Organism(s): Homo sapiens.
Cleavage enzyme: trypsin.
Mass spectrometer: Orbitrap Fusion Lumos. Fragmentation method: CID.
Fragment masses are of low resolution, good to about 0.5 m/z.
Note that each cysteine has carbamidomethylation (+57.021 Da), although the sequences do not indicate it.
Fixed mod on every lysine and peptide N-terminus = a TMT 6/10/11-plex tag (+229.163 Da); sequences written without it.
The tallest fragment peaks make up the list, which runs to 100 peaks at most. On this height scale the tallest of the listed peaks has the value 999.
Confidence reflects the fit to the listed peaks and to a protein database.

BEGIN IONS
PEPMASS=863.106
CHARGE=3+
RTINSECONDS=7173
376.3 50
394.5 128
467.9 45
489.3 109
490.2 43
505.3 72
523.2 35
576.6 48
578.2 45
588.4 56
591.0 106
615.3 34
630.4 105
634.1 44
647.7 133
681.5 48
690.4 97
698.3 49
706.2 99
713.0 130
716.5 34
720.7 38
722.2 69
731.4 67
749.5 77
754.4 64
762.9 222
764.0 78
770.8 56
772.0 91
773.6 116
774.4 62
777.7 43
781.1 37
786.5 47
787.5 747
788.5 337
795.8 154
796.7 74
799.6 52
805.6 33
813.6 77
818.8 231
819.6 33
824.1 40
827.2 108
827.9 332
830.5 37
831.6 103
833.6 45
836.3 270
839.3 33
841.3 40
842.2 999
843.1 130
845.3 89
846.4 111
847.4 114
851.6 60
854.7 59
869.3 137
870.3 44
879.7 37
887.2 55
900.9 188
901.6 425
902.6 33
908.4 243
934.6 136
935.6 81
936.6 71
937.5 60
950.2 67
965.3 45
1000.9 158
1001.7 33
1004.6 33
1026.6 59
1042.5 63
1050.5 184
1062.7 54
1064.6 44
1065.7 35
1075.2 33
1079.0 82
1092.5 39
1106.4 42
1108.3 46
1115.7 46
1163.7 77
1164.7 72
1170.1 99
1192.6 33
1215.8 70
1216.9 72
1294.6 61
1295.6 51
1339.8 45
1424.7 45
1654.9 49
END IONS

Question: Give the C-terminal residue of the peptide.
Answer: Lysine [K].

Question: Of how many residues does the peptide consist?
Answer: Residue count: 17.

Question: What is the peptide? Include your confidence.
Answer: REDFQM(ox)QLMTQFPNAEK
Reliability: strong, 95%

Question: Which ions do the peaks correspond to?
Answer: [(376.3, "y1 +K"), (505.3, "y2 +E"), (690.4, "y4 +NA"), (787.5, "y5 +P"), (394.5, "y5++"), (934.6, "y6 +F"), (1062.7, "y7 +Q"), (1294.6, "y9 +MT"), (842.2, "y12++ +M(ox)QL"), (630.4, "b3 +RED"), (591.0, "b7++"), (1424.7, "b9 +LM"), (713.0, "b9++"), (827.2, "b11++ +TQ"), (900.9, "b12++ +F"), (647.7, "b8++ or y9++"), (818.8, "b11-H2O++ or b11-NH3++"), (788.5, "y5 isotope"), (935.6, "y6 isotope"), (1295.6, "y9 isotope")]

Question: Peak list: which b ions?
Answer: b3, b7, b9, b11 and b12.

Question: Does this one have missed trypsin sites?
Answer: Missed sites: 1, after R1.

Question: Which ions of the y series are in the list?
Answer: y1, y2, y4, y5, y6, y7, y9 and y12.

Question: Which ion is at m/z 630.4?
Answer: At m/z 630.4 the ion is b3, which denotes the first 3 residues (RED), charge 1+.